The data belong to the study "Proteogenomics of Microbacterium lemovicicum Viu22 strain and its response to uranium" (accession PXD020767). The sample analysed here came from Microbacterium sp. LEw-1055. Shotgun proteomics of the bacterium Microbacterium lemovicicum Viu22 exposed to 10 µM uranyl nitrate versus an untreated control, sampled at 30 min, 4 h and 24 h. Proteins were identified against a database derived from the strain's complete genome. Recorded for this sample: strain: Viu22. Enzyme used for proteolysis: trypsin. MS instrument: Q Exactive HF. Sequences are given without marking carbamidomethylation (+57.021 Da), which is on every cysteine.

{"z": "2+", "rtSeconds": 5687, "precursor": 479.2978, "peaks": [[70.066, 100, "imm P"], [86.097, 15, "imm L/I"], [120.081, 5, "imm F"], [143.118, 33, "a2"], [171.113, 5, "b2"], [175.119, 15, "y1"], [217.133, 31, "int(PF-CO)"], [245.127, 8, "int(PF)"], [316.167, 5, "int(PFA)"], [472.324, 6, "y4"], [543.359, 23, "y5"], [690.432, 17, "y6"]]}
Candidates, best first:
* GIPFALLAR, probability 0.99
Molecular formula: C46H76N12O10
Calculated mass: 956.5807 Da
Precursor error: +0.3 ppm
Intensity explained: 100%
Neutral mass: 956.581 Da